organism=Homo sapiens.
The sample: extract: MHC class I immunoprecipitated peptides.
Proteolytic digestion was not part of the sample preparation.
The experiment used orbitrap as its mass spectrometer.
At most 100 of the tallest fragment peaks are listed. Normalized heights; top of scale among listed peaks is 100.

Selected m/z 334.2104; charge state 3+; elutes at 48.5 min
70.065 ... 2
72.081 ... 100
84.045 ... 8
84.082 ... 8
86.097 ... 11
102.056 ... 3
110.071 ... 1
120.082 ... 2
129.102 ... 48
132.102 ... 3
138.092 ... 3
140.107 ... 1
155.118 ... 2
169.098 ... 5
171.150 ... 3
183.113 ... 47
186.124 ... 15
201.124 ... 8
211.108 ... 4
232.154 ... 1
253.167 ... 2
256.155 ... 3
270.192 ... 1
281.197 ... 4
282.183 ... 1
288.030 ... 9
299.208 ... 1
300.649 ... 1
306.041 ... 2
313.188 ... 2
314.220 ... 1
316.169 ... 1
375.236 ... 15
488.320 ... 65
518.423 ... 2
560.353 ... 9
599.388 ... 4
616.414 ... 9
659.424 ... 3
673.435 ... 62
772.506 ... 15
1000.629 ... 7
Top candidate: EVVGKIRSL
Probability correct: 99%
Molecular formula: C44H81N13O13 | Precursor mass error: +1.7 ppm | Intensity explained: 67% | Backbone bonds with an ion: 6 of 8 | Protein match: Inactive tyrosine-protein kinase PEAK1 (PEAK1, Q9H792) | Precursor neutral mass: 999.609 Da
Annotation: 72.081 is immonium V, 84.045 is immonium E-H2O, 84.082 is immonium K-NH3, 86.097 is immonium L/I, 102.056 is a1, 132.102 is y1, 186.124 is int. GK, 201.124 is a2, 211.108 is b2-H2O, 270.192 is int. IR, 299.208 is int. GKI, 375.236 is y3, 488.320 is y4, 599.388 is y5-NH3, 616.414 is y5, 673.435 is y6, 772.506 is y7